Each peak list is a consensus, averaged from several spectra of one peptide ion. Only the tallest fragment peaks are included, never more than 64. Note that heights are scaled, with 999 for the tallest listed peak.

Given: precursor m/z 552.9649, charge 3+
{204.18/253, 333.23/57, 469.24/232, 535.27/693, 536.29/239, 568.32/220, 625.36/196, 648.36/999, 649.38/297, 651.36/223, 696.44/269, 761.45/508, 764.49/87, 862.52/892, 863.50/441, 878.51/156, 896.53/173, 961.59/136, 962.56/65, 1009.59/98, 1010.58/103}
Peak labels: y2 +GK at 204.18 | y3 +E at 333.23 | y5 +DS at 535.27 | y6 +I at 648.36 | y7 +I at 761.45 | y8 +T at 862.52 | y9 +V at 961.59 | b5 at 568.32 | b6 +Q at 696.44 | b8 +VT at 896.53 | b9 +I at 1009.59 | b8-H2O at 878.51 | y5 13C at 536.29 | y6 13C at 649.38 | y8 13C at 863.50 | y9 13C at 962.56
Possible sequences:
* VKPN(+0.98)QQVTIIDSEGK, 0.99
Modifications: deamidation on N4
Chemical formula: C71H121N19O26
Calculated mass: 1655.8730 Da
Bond coverage: 8 of 14
Protein match: Large ribosomal subunit assembly factor BipA (bipA, P0DTT0)
Position in protein: 231-245
Taxon: Escherichia coli

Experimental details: In terms of species, the sample is from Escherichia coli. Note that fragmentation was by HCD. Low-resolution MS/MS; allow 0.5 m/z on fragment masses.